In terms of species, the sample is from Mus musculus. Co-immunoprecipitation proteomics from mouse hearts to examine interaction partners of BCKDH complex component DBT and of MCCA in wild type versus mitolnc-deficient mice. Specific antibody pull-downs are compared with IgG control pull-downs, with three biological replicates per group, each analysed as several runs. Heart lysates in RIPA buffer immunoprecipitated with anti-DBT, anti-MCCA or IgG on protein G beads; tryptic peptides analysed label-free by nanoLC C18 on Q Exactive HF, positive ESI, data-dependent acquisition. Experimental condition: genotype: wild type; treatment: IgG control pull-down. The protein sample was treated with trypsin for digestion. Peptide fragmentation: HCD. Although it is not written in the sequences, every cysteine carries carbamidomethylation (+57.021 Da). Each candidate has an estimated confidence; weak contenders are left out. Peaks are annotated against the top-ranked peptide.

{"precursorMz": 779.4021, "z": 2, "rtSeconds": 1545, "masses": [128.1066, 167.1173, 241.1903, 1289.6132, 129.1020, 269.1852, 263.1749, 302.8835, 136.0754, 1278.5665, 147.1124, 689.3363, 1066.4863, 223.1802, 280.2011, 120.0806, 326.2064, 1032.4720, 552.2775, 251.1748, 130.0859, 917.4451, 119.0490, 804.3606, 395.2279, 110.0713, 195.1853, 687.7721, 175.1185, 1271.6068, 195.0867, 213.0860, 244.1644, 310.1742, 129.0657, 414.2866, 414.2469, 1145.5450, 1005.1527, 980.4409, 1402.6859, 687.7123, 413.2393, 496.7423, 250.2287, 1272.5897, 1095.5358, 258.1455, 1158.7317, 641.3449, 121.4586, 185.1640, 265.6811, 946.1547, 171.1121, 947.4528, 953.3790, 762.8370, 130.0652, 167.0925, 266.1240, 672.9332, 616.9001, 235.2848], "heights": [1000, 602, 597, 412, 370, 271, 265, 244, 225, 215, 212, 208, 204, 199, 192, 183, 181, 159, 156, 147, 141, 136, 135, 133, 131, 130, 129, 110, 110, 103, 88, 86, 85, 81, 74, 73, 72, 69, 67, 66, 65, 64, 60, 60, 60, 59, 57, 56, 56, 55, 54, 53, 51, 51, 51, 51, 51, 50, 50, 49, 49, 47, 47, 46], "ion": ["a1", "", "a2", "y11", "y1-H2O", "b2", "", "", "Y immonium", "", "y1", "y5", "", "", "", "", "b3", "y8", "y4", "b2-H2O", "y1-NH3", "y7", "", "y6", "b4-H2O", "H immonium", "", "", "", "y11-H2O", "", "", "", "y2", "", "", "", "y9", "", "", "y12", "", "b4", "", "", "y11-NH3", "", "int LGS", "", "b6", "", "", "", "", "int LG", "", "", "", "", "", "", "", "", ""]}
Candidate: [Acetyl]-LLGSLDIDHNQYK
Probability: 0.85
Mods: acetylation on the N-terminus
Formula: C69H108N18O23
Theoretical neutral mass: 1556.7835 Da
Cleavages seen: 11 of 12
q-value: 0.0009
Residues the ladder does not order: N10-Q11